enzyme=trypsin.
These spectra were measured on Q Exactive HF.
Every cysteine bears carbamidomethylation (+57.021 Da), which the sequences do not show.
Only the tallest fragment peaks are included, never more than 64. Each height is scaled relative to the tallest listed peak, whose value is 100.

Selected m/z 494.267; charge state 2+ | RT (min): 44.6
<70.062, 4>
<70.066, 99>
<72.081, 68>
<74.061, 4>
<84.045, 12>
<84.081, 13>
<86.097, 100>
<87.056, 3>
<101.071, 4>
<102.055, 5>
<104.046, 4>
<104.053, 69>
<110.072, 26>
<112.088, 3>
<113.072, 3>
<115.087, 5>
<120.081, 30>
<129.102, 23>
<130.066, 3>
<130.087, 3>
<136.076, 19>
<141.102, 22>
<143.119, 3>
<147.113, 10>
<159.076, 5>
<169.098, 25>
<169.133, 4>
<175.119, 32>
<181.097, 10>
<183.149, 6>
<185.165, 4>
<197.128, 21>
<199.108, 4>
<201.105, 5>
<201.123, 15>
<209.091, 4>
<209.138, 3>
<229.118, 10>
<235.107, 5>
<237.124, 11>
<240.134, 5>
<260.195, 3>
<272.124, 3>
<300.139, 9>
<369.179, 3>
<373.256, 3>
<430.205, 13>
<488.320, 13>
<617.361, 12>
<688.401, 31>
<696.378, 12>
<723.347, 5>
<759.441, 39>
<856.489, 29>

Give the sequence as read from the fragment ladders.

For precursor m/z 494.267 and charge 2+: neutral mass 986.519 Da.

y ions: C-terminus first, starting mass water plus a proton (19.018):
y1 175.119: +156.101 = R
y? 488.320: +313.201 = an open gap
y? 617.361: +129.041 = E
y? 688.401: +71.040 = A
y? 759.441: +71.040 = A
y? 856.489: +97.048 = P
Whole peptide (MH+) minus the last y ion: 131.04 = M

Sequence with mass gaps: MPAAE[313.201]R.

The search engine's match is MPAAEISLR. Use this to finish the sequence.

313.201 = ISL (calculated 313.200)
Total: 986.522 Da calculated, 986.519 Da from the precursor.

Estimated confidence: 0.99
Fragment annotation: {"86.097": "immonium L/I", "70.066": "immonium P", "104.053": "immonium M", "759.441": "y7", "175.119": "y1", "688.401": "y6", "856.489": "y8", "169.098": "int PA", "141.102": "int PA-CO", "201.123": "int IS", "488.320": "y4", "617.361": "y5", "84.045": "immonium E-H2O", "300.139": "b3", "240.134": "int PAA", "102.055": "immonium E", "201.105": "a2", "369.179": "int PAAE", "272.124": "int AAE", "112.088": "immonium R-NH3"}